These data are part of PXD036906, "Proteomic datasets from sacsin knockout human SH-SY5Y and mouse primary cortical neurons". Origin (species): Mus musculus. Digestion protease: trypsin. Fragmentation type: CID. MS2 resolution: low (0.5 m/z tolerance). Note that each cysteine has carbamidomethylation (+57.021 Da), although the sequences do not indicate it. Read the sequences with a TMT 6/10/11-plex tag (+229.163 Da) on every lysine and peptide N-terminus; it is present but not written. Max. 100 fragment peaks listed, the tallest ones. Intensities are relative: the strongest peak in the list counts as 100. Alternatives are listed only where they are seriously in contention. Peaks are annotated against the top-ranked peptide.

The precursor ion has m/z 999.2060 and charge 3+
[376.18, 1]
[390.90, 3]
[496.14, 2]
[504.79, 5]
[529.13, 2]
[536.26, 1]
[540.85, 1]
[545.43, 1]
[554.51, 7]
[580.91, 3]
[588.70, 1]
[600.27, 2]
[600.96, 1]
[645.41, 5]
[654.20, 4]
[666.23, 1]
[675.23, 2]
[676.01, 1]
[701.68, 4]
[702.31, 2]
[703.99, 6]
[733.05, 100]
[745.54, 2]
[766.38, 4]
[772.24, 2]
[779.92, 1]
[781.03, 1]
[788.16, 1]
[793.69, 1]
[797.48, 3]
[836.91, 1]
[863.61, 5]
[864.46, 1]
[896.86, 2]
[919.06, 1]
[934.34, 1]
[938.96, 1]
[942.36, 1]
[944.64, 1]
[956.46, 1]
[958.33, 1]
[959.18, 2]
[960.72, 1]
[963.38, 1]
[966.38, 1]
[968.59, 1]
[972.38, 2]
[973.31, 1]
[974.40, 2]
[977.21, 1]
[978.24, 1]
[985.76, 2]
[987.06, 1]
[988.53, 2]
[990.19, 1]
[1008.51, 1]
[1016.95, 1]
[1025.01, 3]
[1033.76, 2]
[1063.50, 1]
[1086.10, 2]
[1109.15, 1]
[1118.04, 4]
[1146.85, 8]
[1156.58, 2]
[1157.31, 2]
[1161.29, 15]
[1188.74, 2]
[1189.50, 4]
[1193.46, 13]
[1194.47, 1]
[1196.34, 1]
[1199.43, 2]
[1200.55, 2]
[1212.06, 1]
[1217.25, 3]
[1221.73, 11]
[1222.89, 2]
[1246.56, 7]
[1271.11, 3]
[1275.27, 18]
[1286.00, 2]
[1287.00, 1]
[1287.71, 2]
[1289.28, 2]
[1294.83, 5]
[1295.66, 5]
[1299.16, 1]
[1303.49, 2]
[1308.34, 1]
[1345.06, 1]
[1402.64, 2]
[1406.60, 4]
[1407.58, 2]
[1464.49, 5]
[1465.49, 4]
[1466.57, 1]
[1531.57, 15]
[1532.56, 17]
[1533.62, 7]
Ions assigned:
600.27 y9++
733.05 y12++
766.38 b11++
797.48 y13++
863.61 b13++
1161.29 b19++ or y19-H2O++
1275.27 y21-H2O++
1531.57 b11
Leading candidate: AQDLDFEQLLEPPAPSQDPVSLK
Match confidence: 0.90
Modifications: only the fixed ones
Molecular formula: C129[13C]8H217N29[15N]2O43
Theoretical neutral mass: 2994.5956 Da
Mass error: +0.2 ppm
Share of listed intensity explained: 40%
Bond coverage: 4 of 22
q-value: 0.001
Observed mass: 2994.596 Da
Order not fixed by the main ion series: A1-L10, P15-K23